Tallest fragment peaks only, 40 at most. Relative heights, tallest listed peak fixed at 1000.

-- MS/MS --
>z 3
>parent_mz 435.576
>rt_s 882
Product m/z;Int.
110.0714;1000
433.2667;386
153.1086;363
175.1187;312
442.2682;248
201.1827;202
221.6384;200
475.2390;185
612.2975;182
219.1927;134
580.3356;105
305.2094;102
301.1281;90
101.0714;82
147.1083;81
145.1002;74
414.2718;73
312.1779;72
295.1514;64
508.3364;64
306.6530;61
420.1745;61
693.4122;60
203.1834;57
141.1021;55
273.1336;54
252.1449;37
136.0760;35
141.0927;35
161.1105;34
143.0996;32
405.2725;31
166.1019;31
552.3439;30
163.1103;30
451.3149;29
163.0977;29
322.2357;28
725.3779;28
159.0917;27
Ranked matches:
1. [iTRAQ8plex]-QFLHYHR - near certain
Modified residues: an iTRAQ 8-plex tag on the N-terminus | Molecular formula: C54[13C]7H89N18[15N]O13 | Share of listed intensity explained: 60% | Bond coverage: 6 of 6 | Measured neutral mass: 1303.706 Da
Fragment assignments: 101.0714: immonium Q, 110.0714: immonium H, 136.0760: immonium Y, 175.1187: y1, 273.1336: internal-HY-CO, 295.1514: y2-NH3, 301.1281: internal-HY, 305.2094: tag ion, 306.6530: y4++, 312.1779: y2, 405.2725: a1, 433.2667: b1, 475.2390: y3, 552.3439: a2, 580.3356: b2, 612.2975: y4, 693.4122: b3, 725.3779: y5

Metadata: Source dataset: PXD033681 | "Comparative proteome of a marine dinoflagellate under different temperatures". The analysed material came from Prorocentrum donghaiense. The proteins underwent trypsin digestion. Fragmentation: HCD; instrument: Q Exactive.